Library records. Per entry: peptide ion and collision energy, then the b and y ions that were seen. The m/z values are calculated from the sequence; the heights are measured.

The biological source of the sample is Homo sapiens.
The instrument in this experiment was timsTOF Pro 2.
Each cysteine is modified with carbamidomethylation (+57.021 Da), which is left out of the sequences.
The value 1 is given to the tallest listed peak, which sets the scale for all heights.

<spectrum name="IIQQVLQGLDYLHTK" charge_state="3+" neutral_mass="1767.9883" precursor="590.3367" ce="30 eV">
<mz_values>227.175 248.160 355.234 385.219 388.701 473.753 483.293 498.303 537.783 582.361 594.325 643.859 661.367 695.445 707.888 771.917 776.394 811.949 823.504 828.459 880.525 889.478 946.499 993.609 1074.558 1108.636 1187.642 1286.710</mz_values>
<intensity_values>0.374 0.651 0.384 0.237 0.606 0.798 0.651 0.490 0.439 0.626 0.697 0.500 1.000 0.348 0.752 0.858 0.313 0.045 0.359 0.515 0.541 0.247 0.687 0.303 0.515 0.045 0.237 0.242</intensity_values>
<annotation>"b2" "y2" "b3" "y3" "y6^2" "y8^2" "b4" "y4" "y9^2" "b5" "y10^2" "y11^2" "y5" "b6" "y12^2" "y13^2" "y6" "b14^2" "b7" "y14^2" "b8" "y7" "y8" "b9" "y9" "b10" "y10" "y11"</annotation>
</spectrum>

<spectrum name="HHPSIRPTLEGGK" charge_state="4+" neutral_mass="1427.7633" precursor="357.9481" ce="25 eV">
<mz_values>275.125 351.195 390.198 463.751 503.282 520.293 529.304 572.294 584.815 701.383 1057.600</mz_values>
<intensity_values>0.243 0.284 0.220 0.414 0.229 0.103 1.000 0.185 0.254 0.188 0.121</intensity_values>
<annotation>"b2" "y7^2" "y4" "b8^2" "y5" "b9^2" "y10^2" "b5" "b10^2" "y7" "y10"</annotation>
</spectrum>

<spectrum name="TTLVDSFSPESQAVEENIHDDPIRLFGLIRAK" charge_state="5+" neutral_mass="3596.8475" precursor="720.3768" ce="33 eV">
<mz_values>316.187 415.255 530.282 617.314 642.419 699.933 757.446 764.383 804.509 825.976 851.415 882.518 939.539 1004.060 1068.582 1077.510 1118.116 1153.634 1261.180 1363.638 1374.227</mz_values>
<intensity_values>0.405 0.488 0.455 0.314 1.000 0.256 0.521 0.264 0.107 0.542 0.248 0.554 0.562 0.322 0.711 0.310 0.372 0.434 0.264 0.132 0.430</intensity_values>
<annotation>"b3" "b4" "b5" "b6" "y11^2" "y12^2" "y13^2" "b7" "y7" "y14^2" "b8" "y15^2" "y16^2" "y17^2" "y18^2" "b10" "y19^2" "y20^2" "y22^2" "b13" "y24^2"</annotation>
</spectrum>

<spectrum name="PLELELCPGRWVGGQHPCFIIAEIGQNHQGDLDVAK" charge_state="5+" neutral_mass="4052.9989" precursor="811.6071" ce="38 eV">
<mz_values>218.150 317.218 340.187 453.271 491.751 545.329 548.773 582.313 583.305 612.802 641.313 660.356 695.397 697.855 717.378 762.376 797.895 845.436 846.930 854.437 855.428 910.979 915.459 963.986 982.495 984.513 1096.538 1113.055 1117.535 1165.603 1224.597 1230.619 1281.618 1415.712 1692.853</mz_values>
<intensity_values>0.057 0.654 0.893 0.478 0.698 0.648 0.880 0.503 0.591 0.969 0.836 0.132 0.094 0.654 1.000 0.314 0.761 0.434 0.522 0.761 0.604 0.654 0.962 0.409 0.428 0.472 0.371 0.767 0.780 0.208 0.440 0.616 0.271 0.258 0.321</intensity_values>
<annotation>"y2" "y3" "b3" "b4" "y9^2" "y5" "y10^2" "b5" "b10^2" "y11^2" "y12^2" "y6" "b6" "y13^2" "y7" "y14^2" "y15^2" "y8" "b15^2" "y16^2" "b7" "y17^2" "b16^2" "b17^2" "y9" "y18^2" "y10" "y20^2" "b19^2" "b10" "y11" "b21^2" "y12" "b25^2" "b15"</annotation>
</spectrum>

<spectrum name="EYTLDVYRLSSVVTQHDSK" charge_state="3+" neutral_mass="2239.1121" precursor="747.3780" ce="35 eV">
<mz_values>234.145 293.113 349.172 394.161 407.706 457.241 486.231 500.757 520.756 544.273 577.298 614.289 622.272 664.330 678.865 715.337 721.340 760.397 763.398 809.931 814.405 867.444 913.474 923.987 946.481 974.510 1000.506 1003.995 1056.042 1153.589 1200.622 1240.621 1327.653 1426.721</mz_values>
<intensity_values>0.249 0.438 0.481 0.298 0.328 0.295 0.023 0.272 0.191 0.288 0.300 0.201 0.160 0.557 0.290 0.590 0.135 0.496 0.214 0.544 0.550 0.644 0.346 0.336 0.354 1.000 0.313 0.285 0.244 0.158 0.206 0.234 0.262 0.168</intensity_values>
<annotation>"y2" "b2" "y3" "b3" "y7^2" "y8^2" "y4" "y9^2" "b8^2" "y10^2" "b9^2" "y5" "b5" "b11^2" "y12^2" "y6" "b6" "y13^2" "b13^2" "y14^2" "y7" "y15^2" "y8" "y16^2" "b16^2" "y17^2" "y9" "b17^2" "y18^2" "b9" "y11" "b10" "b11" "b12"</annotation>
</spectrum>

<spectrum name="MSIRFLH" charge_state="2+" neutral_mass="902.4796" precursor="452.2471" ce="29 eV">
<mz_values>488.265 635.333 685.414 748.417 772.446</mz_values>
<intensity_values>0.729 1.000 0.875 0.729 0.875</intensity_values>
<annotation>"b4" "b5" "y5" "b6" "y6"</annotation>
</spectrum>

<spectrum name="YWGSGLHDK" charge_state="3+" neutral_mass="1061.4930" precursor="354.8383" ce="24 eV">
<mz_values>262.140 328.672 350.150 399.199 512.283 569.304 656.336 664.309 713.358</mz_values>
<intensity_values>0.708 1.000 0.652 0.843 0.388 0.562 0.433 0.466 0.438</intensity_values>
<annotation>"y2" "y6^2" "b2" "y3" "y4" "y5" "y6" "b6" "y7"</annotation>
</spectrum>

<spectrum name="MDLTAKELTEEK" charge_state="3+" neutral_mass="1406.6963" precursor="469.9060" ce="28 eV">
<mz_values>405.198 461.206 506.246 524.780 581.322 619.330 638.835 660.339 748.372 789.381 876.467 947.504 1048.552</mz_values>
<intensity_values>0.993 0.899 0.554 0.712 0.568 0.576 1.000 0.353 0.619 0.353 0.381 0.662 0.547</intensity_values>
<annotation>"y3" "b4" "y4" "y9^2" "y10^2" "y5" "y11^2" "b6" "y6" "b7" "y7" "y8" "y9"</annotation>
</spectrum>